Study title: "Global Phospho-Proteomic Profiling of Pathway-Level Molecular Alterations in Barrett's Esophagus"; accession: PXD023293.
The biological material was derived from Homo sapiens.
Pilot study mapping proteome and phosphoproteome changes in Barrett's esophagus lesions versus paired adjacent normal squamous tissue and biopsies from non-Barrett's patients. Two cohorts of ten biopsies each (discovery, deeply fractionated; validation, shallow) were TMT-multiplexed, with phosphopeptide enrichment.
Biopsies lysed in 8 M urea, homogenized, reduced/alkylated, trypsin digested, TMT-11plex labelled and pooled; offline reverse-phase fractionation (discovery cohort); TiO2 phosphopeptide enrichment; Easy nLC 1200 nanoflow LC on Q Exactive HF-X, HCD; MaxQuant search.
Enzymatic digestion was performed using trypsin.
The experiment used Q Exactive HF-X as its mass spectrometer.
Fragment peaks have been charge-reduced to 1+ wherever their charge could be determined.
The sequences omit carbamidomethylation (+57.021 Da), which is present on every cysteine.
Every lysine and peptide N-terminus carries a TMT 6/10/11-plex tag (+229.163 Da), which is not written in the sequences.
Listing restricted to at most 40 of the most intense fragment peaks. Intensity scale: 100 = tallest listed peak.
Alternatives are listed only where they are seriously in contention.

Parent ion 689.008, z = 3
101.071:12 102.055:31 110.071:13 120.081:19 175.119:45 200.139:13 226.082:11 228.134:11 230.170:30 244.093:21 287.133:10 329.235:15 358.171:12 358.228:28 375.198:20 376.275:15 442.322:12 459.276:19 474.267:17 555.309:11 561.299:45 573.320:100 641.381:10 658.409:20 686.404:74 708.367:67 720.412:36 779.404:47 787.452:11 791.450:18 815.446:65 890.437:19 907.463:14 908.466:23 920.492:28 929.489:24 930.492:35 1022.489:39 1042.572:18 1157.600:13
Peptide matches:
  VLYDAELSQMQTHVSD - leaning
Assignments:
101.071 12 immonium Q
102.055 31 immonium E
110.071 13 immonium H
120.081 19 ?
175.119 45 ?
200.139 13 ?
226.082 11 ?
228.134 11 ?
230.170 30 cleaved tag
244.093 21 ?
287.133 10 ?
329.235 15 b1+
358.171 12 ?
358.228 28 ?
375.198 20 ?
376.275 15 ?
442.322 12 b2+
459.276 19 ?
474.267 17 ?
555.309 11 ?
561.299 45 ?
573.320 100 ?
641.381 10 ?
658.409 20 ?
686.404 74 ?
708.367 67 ?
720.412 36 b4+
779.404 47 ?
787.452 11 ?
791.450 18 b5+
815.446 65 ?
890.437 19 ?
907.463 14 ?
908.466 23 ?
920.492 28 b6+
929.489 24 ?
930.492 35 ?
1022.489 39 ?
1042.572 18 ?
1157.600 13 ?